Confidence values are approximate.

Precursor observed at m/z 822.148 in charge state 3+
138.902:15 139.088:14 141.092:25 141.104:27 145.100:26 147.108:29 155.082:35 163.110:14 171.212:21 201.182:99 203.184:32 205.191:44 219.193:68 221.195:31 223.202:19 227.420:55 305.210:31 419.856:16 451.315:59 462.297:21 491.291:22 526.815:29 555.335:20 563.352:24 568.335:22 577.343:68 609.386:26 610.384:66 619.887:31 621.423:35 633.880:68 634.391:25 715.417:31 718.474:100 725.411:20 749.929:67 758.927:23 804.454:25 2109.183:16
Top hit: (itraq8)-WK(itraq8)ETLYSVMPGLK(itraq8) (99%)
Modifications: an iTRAQ 8-plex tag on the N-terminus, an iTRAQ 8-plex tag on K2 and an iTRAQ 8-plex tag on K13
Measured neutral mass: 2463.422 Da
Residues whose order the peaks leave open: V8-M9, G11-L12
Ion assignments:
451.315 y1 +K(itraq8)
621.423 y3 +GL
718.474 y4 +P
491.291 b1 +(itraq8)-W
462.297 b2(2+) +K(itraq8)
526.815 b3(2+) +E
577.343 b4(2+) +T
633.880 b5(2+) +L
715.417 b6(2+) +Y
758.927 b7(2+) +S
568.335 b4-18(2+)
749.929 b7-18(2+)
305.210 whole tag

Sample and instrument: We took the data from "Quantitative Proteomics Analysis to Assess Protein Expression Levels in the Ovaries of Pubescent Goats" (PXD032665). organism=Capra hircus. Recorded for this sample: strain: Anhui white goat; material: ovary; itraq mix: prepubertal and pubertal ovaries. Protein digestion was performed with trypsin. Acquisition instrument: Q Exactive HF.